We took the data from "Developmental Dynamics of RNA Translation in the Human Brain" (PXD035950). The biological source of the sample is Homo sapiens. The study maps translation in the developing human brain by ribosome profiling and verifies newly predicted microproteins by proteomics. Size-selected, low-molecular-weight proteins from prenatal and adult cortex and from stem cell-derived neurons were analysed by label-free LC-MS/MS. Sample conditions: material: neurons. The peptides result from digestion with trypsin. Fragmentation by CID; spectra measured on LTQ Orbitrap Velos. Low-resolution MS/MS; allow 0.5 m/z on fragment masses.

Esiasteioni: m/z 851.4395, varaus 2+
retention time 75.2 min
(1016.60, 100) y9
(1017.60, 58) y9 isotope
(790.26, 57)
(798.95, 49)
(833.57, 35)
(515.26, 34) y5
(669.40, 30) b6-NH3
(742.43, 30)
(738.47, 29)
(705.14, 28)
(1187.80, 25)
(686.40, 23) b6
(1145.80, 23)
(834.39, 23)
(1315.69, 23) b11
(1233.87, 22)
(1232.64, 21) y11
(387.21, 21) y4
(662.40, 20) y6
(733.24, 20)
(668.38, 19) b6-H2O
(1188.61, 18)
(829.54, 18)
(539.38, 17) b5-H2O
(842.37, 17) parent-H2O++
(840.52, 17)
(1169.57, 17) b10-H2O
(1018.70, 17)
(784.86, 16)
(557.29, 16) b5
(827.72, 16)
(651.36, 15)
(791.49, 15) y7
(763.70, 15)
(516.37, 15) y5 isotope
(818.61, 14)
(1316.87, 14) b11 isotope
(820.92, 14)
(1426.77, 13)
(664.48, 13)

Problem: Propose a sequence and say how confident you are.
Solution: INLESEPQEFKPIGT, high

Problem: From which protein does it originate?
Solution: Isoform 2 of PDZ and LIM domain protein 3 (PDLIM3, Q53GG5-2), residues 103 to 117; the same sequence is also encoded elsewhere (other genes: 1).

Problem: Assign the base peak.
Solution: m/z 1016.60 is y9: the last 9 residues (PQEFKPIGT), charge 1+.

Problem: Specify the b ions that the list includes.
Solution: b5, b6 and b11.

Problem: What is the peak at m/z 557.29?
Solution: m/z 557.29, ion b5, the first 5 residues (INLES), charge 1+.